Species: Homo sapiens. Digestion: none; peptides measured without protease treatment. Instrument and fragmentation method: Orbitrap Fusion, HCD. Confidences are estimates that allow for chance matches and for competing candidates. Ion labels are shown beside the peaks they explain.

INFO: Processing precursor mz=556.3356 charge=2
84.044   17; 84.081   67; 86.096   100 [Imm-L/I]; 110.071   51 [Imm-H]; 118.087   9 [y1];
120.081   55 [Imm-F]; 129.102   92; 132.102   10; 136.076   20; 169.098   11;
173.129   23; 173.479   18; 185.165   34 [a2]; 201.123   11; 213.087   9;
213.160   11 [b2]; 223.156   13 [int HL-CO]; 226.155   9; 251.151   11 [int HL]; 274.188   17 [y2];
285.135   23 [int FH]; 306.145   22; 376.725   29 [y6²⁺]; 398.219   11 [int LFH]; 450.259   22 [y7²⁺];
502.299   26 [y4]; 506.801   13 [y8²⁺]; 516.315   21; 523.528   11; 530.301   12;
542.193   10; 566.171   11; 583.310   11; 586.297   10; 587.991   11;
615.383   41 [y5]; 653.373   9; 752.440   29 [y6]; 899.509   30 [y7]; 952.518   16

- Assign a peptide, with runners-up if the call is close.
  {"VLFHLLDRV": "99%"}

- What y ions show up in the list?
  y1, y2, y4, y5, y6, y7 and y8.